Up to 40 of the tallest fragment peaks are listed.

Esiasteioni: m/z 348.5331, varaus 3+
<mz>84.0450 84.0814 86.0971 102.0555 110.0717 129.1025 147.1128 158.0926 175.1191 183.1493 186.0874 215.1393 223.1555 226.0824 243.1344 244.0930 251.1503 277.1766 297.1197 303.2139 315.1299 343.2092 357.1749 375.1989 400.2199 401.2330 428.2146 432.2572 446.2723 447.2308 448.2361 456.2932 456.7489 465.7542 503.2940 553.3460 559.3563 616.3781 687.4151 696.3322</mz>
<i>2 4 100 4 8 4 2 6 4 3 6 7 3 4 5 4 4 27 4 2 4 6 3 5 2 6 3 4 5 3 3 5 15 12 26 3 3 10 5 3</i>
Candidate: IENAIAERK
Estimated probability: 99%
Molecular formula: C44H78N14O15 | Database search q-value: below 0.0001 | Protein: Eukaryotic translation initiation factor 3 subunit A (eIF3a, Q9VN25) | Location: 736-744 | Taxon: Drosophila melanogaster | Precursor neutral mass: 1042.577 Da | Order taken from the database: none
Fragment assignments:
84.0450  Imm-E-H2O
84.0814  Imm-K-NH3
86.0971  Imm-L/I
102.0555  Imm-E
129.1025  y1-H2O
147.1128  y1
158.0926  internal NA-CO
186.0874  internal NA
215.1393  a2
226.0824  internal EN-H2O
243.1344  b2
244.0930  internal EN
297.1197  internal ENA-H2O
303.2139  y2
315.1299  internal ENA
357.1749  b3
400.2199  a4
401.2330  y7++
428.2146  b4
432.2572  y3
456.7489  y8-H2O++
465.7542  y8++
503.2940  y4
616.3781  y5
687.4151  y6

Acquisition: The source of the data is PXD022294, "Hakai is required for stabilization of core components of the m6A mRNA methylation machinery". Sample organism: Drosophila melanogaster. Protein digestion was performed with trypsin. Instrument: Q Exactive Plus (fragmentation by HCD).